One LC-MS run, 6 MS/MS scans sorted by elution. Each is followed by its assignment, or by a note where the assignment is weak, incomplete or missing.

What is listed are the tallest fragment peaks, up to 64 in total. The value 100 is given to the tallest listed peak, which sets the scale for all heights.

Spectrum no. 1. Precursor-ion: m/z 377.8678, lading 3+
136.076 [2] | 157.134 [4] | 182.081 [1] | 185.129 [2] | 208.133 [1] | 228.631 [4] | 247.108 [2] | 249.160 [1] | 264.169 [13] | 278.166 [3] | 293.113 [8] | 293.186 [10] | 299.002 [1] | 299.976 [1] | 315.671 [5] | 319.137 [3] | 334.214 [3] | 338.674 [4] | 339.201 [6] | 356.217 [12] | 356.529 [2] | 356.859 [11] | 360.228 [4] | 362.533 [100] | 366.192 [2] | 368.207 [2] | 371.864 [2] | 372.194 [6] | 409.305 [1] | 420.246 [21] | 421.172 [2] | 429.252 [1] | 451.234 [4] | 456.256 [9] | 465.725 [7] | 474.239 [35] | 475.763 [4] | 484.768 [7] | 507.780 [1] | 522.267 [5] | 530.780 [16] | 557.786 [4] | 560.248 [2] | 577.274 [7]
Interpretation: none found
Measured neutral mass: 1130.582 Da

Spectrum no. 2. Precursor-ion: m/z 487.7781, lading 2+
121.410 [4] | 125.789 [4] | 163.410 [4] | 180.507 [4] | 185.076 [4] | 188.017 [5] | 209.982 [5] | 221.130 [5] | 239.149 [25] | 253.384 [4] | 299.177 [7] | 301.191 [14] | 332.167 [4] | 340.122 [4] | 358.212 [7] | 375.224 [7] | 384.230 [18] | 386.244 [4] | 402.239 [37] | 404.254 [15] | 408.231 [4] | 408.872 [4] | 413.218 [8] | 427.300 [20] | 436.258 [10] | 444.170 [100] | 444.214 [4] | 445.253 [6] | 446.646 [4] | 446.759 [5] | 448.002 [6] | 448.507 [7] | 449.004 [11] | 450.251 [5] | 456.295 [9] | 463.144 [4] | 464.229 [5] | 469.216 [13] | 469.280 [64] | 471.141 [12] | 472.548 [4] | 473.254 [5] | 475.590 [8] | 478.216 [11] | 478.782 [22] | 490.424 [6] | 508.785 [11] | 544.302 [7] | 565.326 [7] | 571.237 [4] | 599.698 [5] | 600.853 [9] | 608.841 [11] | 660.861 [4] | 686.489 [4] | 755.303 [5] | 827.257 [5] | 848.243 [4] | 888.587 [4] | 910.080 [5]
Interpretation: no confident match
Measured neutral mass: 973.542 Da

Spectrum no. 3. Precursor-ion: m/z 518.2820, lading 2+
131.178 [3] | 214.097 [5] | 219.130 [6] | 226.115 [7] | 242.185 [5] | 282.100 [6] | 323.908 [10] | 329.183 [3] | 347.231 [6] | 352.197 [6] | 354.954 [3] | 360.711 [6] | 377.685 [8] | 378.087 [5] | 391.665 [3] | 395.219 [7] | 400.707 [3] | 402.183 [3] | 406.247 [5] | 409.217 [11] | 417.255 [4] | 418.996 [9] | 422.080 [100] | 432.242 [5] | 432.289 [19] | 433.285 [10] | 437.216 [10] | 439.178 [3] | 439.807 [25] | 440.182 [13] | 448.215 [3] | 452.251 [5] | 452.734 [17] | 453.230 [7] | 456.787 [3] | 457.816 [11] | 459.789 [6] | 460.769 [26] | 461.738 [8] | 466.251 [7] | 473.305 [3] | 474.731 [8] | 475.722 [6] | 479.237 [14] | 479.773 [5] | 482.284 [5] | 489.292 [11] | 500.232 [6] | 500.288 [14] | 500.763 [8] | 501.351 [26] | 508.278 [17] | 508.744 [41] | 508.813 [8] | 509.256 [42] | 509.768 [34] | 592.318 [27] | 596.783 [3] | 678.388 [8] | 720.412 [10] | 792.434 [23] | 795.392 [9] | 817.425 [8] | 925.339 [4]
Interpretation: not identified
Measured neutral mass: 1034.549 Da

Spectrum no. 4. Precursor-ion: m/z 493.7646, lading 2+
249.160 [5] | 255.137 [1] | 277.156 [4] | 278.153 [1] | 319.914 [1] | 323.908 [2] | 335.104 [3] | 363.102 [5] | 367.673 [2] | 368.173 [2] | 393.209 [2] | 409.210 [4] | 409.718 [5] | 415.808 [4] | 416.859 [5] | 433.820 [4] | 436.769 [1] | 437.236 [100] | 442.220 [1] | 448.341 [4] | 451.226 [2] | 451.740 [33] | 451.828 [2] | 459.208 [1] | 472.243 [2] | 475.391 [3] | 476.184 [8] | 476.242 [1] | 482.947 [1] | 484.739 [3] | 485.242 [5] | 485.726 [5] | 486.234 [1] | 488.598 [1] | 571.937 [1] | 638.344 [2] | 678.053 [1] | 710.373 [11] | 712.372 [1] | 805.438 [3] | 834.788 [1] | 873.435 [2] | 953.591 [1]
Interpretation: IYDSVKVY [0.40] / something unlisted [0.60]
Measured neutral mass: 985.515 Da
Peak annotations: 249.160: a2 | 277.156: b2 | 485.242: precursor-NH3++ | 710.373: y6 | 805.438: b7 | 873.435: y7

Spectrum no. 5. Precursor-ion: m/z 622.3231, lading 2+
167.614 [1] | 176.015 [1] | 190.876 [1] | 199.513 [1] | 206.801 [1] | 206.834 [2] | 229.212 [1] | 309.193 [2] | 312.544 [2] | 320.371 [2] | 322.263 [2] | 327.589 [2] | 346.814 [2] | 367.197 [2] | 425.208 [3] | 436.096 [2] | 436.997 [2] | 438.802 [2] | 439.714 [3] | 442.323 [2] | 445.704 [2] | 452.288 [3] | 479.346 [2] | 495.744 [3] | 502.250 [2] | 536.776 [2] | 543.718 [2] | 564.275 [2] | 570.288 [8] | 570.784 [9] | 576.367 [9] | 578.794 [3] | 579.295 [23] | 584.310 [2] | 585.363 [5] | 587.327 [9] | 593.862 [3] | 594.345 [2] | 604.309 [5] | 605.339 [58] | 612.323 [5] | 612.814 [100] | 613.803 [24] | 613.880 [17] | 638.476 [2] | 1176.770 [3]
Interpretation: none found
Measured neutral mass: 1242.632 Da

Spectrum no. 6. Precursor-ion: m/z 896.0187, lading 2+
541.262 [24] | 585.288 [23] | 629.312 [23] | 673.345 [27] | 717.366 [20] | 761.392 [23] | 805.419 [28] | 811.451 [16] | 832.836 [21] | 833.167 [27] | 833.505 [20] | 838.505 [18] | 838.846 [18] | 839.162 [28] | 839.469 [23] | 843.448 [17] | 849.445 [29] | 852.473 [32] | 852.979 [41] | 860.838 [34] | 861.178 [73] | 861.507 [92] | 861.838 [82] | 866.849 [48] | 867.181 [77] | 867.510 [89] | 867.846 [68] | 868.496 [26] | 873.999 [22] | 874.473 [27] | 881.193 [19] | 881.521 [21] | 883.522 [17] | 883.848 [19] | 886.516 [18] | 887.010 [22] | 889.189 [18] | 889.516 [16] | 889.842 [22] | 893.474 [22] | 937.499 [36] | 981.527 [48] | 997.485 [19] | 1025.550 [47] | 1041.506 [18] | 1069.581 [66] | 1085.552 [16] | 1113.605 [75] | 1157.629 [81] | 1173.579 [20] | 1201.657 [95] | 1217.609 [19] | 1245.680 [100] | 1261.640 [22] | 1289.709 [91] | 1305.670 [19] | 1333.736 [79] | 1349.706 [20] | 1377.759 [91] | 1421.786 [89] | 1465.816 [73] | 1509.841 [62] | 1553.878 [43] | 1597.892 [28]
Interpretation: unidentified
Measured neutral mass: 1790.023 Da

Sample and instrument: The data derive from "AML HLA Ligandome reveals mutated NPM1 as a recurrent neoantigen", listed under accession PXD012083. The material is from Homo sapiens. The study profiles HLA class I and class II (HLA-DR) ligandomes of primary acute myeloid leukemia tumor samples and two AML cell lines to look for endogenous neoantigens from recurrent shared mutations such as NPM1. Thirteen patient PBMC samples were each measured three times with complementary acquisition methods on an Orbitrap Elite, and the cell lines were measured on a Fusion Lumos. The sample: material: peripheral blood mononuclear cells; clinical group: acute myeloid leukemia; extract: HLA-bound peptides (immunoprecipitation). Take into account that no protease digestion was applied to these peptides. The method of fragmentation was CID.